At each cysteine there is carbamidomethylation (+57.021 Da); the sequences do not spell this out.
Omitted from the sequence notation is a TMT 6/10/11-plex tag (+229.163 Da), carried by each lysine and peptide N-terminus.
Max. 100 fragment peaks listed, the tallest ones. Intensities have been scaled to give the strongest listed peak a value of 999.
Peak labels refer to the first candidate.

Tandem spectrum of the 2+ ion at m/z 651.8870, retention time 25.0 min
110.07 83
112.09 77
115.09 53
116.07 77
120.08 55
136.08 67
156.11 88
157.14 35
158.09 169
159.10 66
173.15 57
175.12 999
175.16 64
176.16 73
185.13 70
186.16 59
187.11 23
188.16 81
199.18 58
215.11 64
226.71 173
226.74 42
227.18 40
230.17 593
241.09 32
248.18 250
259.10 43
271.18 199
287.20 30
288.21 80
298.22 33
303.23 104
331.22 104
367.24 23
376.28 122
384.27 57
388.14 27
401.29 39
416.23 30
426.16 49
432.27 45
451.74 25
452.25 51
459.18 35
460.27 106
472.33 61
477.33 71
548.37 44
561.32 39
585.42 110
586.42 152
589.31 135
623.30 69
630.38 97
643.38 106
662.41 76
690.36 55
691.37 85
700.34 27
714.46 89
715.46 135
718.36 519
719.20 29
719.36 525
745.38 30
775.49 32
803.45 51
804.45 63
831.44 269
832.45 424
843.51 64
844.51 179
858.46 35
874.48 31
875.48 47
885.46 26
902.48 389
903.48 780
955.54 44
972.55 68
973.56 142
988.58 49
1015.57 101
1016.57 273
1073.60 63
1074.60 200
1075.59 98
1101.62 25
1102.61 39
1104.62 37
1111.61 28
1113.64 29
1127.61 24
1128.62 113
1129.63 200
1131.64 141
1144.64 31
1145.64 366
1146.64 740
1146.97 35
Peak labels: y1 +R (175.12), y2 +L (288.21), y3 +L (401.29), y4 +A (472.33), y5 +I (585.42), y6 +E (714.46), y7 +E (843.51), y8 +E (972.55), b1 +T (331.22), b2 +E (460.27), b3 +E (589.31), b4 +E (718.36), b5 +I (831.44), b6 +A (902.48), b7 +L (1015.57), y1-17 (158.09), y2-17 (271.18), y3-17 (384.27), b4-18 (700.34), a1 (303.23), a2 (432.27), a3 (561.32), a4 (690.36), a5 (803.45), a6 (874.48), int IAL (298.22), int EEE (388.14), immonium R-17 (112.09), intact tag (230.17)
ID: TEEEIALLR
P(correct): 99%
Molecular formula: C54[13C]4H100N13[15N]O19
Theoretical neutral mass: 1301.7394 Da
Bond coverage: 8 of 8
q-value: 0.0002
Observed mass: 1301.759 Da
Residues the ladder does not order: none

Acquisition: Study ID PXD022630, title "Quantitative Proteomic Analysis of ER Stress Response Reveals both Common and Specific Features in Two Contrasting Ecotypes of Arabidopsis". Taxon: Arabidopsis thaliana. Whole 9-day-old seedlings treated 12 h with 5 µg/mL tunicamycin or untreated; urea lysis, TCA precipitation, trypsin digestion, TMT labelling, high-pH reverse-phase fractionation, nanoLC-MS/MS on Q Exactive Plus. The sample: material: whole seedlings. The digestion used trypsin. These are HCD spectra.